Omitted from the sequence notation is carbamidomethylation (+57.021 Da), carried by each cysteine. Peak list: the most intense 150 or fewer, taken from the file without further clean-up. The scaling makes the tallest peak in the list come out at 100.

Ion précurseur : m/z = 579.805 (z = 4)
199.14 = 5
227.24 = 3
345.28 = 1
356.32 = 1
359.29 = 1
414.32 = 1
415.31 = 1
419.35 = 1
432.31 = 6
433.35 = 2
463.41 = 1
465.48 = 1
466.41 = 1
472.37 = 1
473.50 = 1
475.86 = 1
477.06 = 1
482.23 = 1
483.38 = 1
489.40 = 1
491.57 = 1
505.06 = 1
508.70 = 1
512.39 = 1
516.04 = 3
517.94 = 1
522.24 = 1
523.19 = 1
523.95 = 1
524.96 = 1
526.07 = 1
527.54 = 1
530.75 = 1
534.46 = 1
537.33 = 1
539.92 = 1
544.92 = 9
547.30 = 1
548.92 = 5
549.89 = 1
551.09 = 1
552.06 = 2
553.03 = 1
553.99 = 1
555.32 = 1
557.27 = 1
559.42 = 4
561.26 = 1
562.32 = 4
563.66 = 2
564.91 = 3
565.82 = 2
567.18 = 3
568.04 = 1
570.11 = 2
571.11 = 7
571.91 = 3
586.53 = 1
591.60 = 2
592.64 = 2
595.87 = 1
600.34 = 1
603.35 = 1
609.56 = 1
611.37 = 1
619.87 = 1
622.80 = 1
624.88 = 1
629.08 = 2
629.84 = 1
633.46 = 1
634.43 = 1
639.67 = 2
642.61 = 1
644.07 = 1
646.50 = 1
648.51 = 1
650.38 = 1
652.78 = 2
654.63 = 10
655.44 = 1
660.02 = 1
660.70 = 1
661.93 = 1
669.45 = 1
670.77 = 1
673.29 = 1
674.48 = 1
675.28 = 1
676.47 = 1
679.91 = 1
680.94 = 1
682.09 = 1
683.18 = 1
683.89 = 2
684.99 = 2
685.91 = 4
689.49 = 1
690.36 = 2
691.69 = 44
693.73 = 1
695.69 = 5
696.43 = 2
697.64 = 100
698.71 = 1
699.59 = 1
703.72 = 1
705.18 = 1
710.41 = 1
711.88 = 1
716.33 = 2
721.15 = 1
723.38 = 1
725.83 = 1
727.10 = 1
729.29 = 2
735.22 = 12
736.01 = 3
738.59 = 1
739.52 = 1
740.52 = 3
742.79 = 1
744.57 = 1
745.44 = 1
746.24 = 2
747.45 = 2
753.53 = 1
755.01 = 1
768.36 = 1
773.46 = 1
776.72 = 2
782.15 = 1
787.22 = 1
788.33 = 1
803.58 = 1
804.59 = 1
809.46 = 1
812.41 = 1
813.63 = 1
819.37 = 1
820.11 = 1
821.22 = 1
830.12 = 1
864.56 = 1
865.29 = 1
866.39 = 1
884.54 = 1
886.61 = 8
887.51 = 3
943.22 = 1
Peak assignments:
| m/z | ion |
|---|---|
| 432.31 | y(4) |
| 544.92 | y(5) +I |
| 740.52 | y(14)²⁺ |
| 654.63 | y(18)³⁺ |
| 697.64 | y(19)³⁺ +E |
| 735.22 | y(20)³⁺ +I |
| 227.24 | b(2) +LI |
| 886.61 | b(16)²⁺ |
| 567.18 | b(11)-H2O²⁺ |
| 199.14 | a(2) |
| 433.35 | y(4) M+1 |
Top hit: LIEWHGTGGSLSKEEFISLGR (99%)
Mods: none; Molecular formula: C104H162N28O32; Theoretical neutral mass: 2315.1910 Da; Cleavages seen: 6 of 20; Order not fixed by the main ion series: W4-T7, G8-F16, S18-R21

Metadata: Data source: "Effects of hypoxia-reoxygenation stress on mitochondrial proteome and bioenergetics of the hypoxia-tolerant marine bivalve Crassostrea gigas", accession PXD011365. In terms of species, the sample is from Magallana gigas. Protein cleavage by trypsin. Expect fragment mass errors of up to 0.5 m/z.